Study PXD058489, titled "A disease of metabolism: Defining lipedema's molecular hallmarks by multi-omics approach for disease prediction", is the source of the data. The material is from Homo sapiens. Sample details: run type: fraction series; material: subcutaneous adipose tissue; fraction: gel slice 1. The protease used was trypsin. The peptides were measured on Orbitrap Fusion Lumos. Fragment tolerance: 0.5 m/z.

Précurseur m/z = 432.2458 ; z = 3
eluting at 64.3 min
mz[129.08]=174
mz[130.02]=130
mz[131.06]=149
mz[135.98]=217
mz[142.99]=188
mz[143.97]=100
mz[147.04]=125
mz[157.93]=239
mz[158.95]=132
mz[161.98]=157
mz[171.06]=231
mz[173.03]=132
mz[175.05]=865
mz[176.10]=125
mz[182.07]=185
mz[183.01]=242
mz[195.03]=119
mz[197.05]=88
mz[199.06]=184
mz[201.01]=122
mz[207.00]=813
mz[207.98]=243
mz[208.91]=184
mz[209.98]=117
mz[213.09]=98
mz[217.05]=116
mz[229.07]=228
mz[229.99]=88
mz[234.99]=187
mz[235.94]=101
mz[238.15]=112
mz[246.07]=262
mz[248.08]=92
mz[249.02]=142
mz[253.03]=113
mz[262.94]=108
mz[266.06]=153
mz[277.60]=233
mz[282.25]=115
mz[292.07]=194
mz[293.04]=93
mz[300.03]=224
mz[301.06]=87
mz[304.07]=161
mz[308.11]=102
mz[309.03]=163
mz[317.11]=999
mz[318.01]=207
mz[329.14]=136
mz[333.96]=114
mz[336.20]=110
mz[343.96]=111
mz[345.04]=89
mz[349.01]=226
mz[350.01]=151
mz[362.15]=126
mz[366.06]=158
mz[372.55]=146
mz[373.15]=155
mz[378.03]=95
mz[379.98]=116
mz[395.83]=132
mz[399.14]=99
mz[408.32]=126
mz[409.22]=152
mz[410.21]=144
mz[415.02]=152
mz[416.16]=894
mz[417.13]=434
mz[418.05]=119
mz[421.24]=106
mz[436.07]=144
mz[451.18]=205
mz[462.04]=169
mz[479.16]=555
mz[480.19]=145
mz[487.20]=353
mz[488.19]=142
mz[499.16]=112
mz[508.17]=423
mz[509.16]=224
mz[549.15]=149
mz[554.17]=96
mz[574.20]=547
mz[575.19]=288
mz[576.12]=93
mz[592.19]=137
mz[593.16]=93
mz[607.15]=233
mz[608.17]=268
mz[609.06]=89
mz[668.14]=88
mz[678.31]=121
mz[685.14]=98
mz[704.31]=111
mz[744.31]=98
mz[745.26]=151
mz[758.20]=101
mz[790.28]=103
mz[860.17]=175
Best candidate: K[Carbamyl]HGLLESAVAAR
Posterior probability: 50%
Other contenders: [Carbamyl]-KHGLLESAVAAR 35%
From protein: Spectrin alpha chain, erythrocytic 1 (SPTA1, P02549)
Residues: 728-739
Precursor neutral mass: 1293.716 Da
Peaks accounted for (best match): y1 at 175.05 | y2-NH3 at 229.07 | y2 at 246.07 | b2-NH3 at 292.07 | b2 at 309.03 | y3 at 317.11 | b3 at 366.06 | y4 at 416.16 | b4 at 479.16 | b4 M+1 at 480.19 | y5 at 487.20 | y5 M+1 at 488.19 | y6 at 574.20 | b5 at 592.19